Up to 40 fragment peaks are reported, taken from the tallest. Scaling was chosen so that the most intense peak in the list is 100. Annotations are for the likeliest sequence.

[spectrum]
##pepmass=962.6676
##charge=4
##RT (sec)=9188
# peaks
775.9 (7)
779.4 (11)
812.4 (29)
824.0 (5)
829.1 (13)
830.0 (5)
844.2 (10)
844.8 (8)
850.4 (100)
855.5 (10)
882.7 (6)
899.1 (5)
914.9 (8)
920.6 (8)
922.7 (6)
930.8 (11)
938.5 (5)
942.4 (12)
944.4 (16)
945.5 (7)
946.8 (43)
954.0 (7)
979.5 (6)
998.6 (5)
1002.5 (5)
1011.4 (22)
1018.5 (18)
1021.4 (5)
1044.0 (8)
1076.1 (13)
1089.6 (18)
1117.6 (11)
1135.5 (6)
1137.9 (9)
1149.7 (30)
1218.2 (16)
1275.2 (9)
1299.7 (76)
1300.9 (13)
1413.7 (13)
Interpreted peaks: y7 (855.5) | y8 (1018.5) | y9 (1089.6) | y11 (1299.7) | y12 (1413.7) | y13^2 (775.9) | b10^2 (779.4) | b11^2 (844.2) | b13^2 (954.0) | b14^2 (1011.4) | b15^2 (1076.1) | b16^2 (1149.7) | b17^2 (1218.2) | b17^3 (812.4) | b18^2 (1275.2) | b18^3 (850.4) | b20^3 (920.6) | y17-H2O^2 (1044.0) | b14-H2O^2 (1002.5) | y11 M+1 (1300.9)
Best hit: (+229.16)-QADRDWYM(+15.99)MDEGYDEFHNPLAYSSEDYVR (50%); (+229.16)-QADRDWYMM(+15.99)DEGYDEFHNPLAYSSEDYVR (40%)
Positional isomers that this scan does not fully resolve.
From protein: Pre-mRNA-splicing factor ATP-dependent RNA helicase PRP16 (DHX38, Q92620) | Position in protein: 321-349 | Taxon: Homo sapiens | Measured neutral mass: 3846.641 Da

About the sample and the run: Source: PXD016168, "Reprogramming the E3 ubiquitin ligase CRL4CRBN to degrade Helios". The analysed material came from Homo sapiens. Urea lysis, reduction/alkylation, methanol/chloroform precipitation, LysC/trypsin digestion, TMT 11-plex labelling, high-pH reversed-phase fractionation into 24 pooled fractions; nanoLC 190 min gradient on Orbitrap Fusion Lumos. Sample details: run type: fraction series; strain: Jurkat; material: cells; health: T-cell acute lymphoblastic leukemia cell line; time: 4 hours; tmt channels: vehicle (DMSO) x3, ALV1 1 µM, ALV2 1 µM; fraction: 13. Protein cleavage by trypsin. Spectra from Orbitrap Fusion Lumos, fragmentation method CID. Expect fragment mass errors of up to 0.5 m/z.